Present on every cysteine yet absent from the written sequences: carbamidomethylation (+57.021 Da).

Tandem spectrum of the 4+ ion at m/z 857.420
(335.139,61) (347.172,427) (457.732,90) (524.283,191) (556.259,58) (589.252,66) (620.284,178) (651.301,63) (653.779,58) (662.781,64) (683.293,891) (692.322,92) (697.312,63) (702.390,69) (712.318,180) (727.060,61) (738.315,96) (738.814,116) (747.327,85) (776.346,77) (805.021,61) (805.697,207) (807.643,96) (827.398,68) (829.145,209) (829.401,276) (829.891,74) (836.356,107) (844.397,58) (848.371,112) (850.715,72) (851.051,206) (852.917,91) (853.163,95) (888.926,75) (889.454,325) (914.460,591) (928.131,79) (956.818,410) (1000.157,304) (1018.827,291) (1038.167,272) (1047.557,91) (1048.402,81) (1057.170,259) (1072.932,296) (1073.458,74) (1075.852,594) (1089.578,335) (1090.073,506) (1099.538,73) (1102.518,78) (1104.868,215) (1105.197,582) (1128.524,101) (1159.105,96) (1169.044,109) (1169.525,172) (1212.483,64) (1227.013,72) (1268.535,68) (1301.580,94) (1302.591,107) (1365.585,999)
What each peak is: y10 at 1047.557, y10^2+ at 524.283, y20^2+ at 1089.578, y24^3+ at 889.454, y26^3+ at 956.818, y28^3+ at 1018.827, y31^3+ at 1075.852, y32^3+ at 1104.868, p-17^4+ at 852.917, p-17^4+ M+1 at 853.163, y20^2+ M+1 at 1090.073, y32^3+ M+1 at 1105.197
Peptide: LSGGGGESDGFFHPEGQPQRLPQPPEVGPQPAR as its M+1 isotope (prob. 40%); LSGGGGESDGFFHPEGQPQ(deam)RLPQPPEVGPQPAR (prob. 5%); LSGGGGESDGFFHPEGQPQRLPQ(deam)PPEVGPQPAR (prob. 5%); LSGGGGESDGFFHPEGQ(deam)PQRLPQPPEVGPQPAR (prob. 5%); something unlisted (prob. 45%)
Neutral mass: 3425.651 Da (M+1 peak)

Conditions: Origin (species): Homo sapiens. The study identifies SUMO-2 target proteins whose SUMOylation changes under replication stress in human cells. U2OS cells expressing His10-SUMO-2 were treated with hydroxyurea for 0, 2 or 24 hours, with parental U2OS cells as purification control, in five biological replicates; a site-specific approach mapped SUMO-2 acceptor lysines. The proteins had been digested by trypsin. Fragmentation mode: HCD.